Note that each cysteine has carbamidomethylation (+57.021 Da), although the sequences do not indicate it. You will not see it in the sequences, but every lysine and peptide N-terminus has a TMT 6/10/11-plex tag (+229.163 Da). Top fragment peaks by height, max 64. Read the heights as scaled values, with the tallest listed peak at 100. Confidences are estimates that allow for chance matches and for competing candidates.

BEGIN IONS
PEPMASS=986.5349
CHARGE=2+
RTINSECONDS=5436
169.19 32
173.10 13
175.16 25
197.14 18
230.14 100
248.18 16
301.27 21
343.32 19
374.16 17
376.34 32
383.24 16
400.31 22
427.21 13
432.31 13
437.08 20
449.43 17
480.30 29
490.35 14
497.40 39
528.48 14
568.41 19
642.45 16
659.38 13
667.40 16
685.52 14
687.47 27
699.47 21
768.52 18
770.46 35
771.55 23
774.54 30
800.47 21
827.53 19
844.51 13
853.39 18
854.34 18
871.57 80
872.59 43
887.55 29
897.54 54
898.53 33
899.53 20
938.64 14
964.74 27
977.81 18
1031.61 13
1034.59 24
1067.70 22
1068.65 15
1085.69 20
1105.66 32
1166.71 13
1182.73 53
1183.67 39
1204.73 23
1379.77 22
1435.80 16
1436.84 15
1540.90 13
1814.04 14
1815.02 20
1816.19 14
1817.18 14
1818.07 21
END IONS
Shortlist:
* S[Formyl]SGPTSLFAVTVAPPGAR (45%)
* SS[Formyl]GPTSLFAVTVAPPGAR (35%)
* SSGPTS[Formyl]LFAVTVAPPGAR (5%)
These differ only in where the modification sits.
Protein match: Heterogeneous nuclear ribonucleoprotein U (HNRNPU, Q00839); Observed mass: 1971.055 Da
Peak identities (first sequence): 175.16 (y(1)), 383.24 (y(4)-NH3), 400.31 (y(4)), 432.31 (b(2)), 480.30 (y(5)-NH3), 497.40 (y(5)), 568.41 (y(6) or b(4)-H2O), 659.38 (a(5)), 667.40 (y(7)), 687.47 (b(5)), 768.52 (y(8)), 774.54 (b(6)), 887.55 (b(7)), 938.64 (y(10)), 977.81 (p-H2O^2+), 1034.59 (b(8)), 1067.70 (y(11)-H2O), 1085.69 (y(11)), 1105.66 (b(9)), 1204.73 (b(10)), 1540.90 (y(16))

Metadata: The sample derives from Homo sapiens. Proteolysis was carried out with trypsin. Fragmentation: HCD; instrument: Orbitrap Fusion. Fragments were measured at unit resolution, so match them within 0.5 m/z.